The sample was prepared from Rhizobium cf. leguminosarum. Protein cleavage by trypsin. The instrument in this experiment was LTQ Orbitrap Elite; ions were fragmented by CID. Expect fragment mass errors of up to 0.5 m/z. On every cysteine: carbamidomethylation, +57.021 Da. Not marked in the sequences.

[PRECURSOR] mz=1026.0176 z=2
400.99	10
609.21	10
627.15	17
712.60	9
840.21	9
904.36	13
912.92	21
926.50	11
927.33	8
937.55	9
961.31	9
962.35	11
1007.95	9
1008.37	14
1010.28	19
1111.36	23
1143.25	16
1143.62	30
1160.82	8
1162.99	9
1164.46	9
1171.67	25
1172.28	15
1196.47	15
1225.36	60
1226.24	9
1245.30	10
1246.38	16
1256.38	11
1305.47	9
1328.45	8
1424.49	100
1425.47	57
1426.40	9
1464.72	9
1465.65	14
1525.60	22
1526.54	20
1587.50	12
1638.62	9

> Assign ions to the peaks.
609.21 (b5-18) | 627.15 (b5) | 712.60 (y14(2+)) | 840.21 (y8) | 912.92 (y17(2+)) | 926.50 (b8) | 1010.28 (y10) | 1256.38 (y12) | 1424.49 (y14) | 1425.47 (y14 M+1) | 1525.60 (y15) | 1526.54 (y15 M+1) | 1587.50 (b15) | 1638.62 (y16)

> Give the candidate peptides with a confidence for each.
LLWLTPAMDGLFTGASSDR, confident

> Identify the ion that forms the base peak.
The signal at m/z 1424.49 corresponds to y14, namely the last 14 residues (PAMDGLFTGASSDR), charge 1+.